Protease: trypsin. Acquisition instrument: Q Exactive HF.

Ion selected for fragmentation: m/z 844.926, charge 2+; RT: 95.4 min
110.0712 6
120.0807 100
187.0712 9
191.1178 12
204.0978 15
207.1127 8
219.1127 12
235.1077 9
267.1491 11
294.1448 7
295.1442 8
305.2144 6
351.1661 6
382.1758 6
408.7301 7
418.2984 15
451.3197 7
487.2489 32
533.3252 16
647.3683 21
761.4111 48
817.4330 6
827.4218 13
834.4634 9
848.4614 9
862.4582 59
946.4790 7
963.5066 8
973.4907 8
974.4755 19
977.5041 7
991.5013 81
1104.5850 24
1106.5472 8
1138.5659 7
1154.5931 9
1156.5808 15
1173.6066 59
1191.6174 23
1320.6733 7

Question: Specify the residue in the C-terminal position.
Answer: N, that is, asparagine.

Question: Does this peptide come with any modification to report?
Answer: Yes, modified as follows: a TMTpro tag on the N-terminus.

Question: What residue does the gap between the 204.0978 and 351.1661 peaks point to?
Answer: The gap amounts to 147.0683; the matching residue is phenylalanine (F) at residue mass 147.0684.

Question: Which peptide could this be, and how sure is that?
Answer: (+304.21)-LDNNTELSFFAN 0.99

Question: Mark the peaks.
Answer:
120.0807	immonium F
991.5013	b6
1173.6066	b8-H2O
862.4582	b5
761.4111	b4
1104.5850	b7
1191.6174	b8
647.3683	b3
974.4755	b6-NH3
533.3252	b2
418.2984	b1
204.0978	y2
219.1127	internal-FA
191.1178	internal-FA-CO
267.1491	internal-FF-CO
235.1077	internal-SF
187.0712	y2-NH3
834.4634	a5
973.4907	b6-H2O
963.5066	a6
295.1442	internal-FF
207.1127	internal-SF-CO
1320.6733	b9-H2O
351.1661	y3
382.1758	internal-SFF
305.2144	tag ion

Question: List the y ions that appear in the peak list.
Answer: y2 and y3.